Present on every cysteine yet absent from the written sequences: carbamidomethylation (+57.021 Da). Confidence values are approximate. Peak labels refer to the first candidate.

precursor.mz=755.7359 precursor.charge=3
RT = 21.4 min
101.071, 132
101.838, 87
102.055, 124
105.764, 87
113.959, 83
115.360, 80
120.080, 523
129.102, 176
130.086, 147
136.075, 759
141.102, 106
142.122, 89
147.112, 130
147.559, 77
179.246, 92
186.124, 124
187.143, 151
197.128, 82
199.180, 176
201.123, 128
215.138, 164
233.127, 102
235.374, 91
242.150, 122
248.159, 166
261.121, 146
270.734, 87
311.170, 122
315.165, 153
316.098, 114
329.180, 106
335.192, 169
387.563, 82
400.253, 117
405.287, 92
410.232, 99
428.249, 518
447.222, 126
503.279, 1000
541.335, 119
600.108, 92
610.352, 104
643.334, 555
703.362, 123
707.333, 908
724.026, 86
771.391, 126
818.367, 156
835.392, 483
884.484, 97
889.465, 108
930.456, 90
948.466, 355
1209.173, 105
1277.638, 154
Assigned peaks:
503.279 y5
707.333 y7
136.075 imm(Y)
643.334 y7-CH4SO
428.249 b4
835.392 y8
948.466 y9
129.102 y1-H2O
335.192 y3
248.159 y2
215.138 b2
818.367 y8-NH3
1277.638 y12
315.165 int TNV
187.143 a2
130.086 y1-NH3
261.121 int PY
101.071 imm(Q)
147.112 y1
201.123 int LS
447.222 int SPYV
771.391 y8-CH4SO
102.055 imm(E)
242.150 int LQ
311.170 b3-H2O
541.335 b5
400.253 a4
329.180 b3
610.352 b6-H2O
233.127 int PY-CO
410.232 b4-H2O
884.484 y9-CH4SO
930.456 y9-H2O
197.128 b2-H2O
Sequence: ITNVLSPYVSELLQGM[Oxidation]PASTK selected as M+1 (confidence 0.99)
Modified residues: oxidation on M16; Formula: C100H166N24O33S; Monoisotopic mass: 2263.1770 Da; Explained intensity: 76%; Bond coverage: 12 of 20; Protein: Protein pirA (pirA, Q6UK63); Protein's organism: Dictyostelium discoideum; Precursor neutral mass: 2264.186 Da (M+1 peak); Order taken from the database: I1-T2, S6-V9, S10-L12, G15-M16, P17-A18

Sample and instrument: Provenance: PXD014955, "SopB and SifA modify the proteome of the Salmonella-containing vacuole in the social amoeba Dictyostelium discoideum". The study covers Dictyostelium discoideum and Salmonella enterica subsp. enterica serovar Typhimurium str. 14028S. Experimental condition: fraction: gel slice 3. The proteins underwent trypsin digestion. MS/MS on Q Exactive, fragmentation by HCD.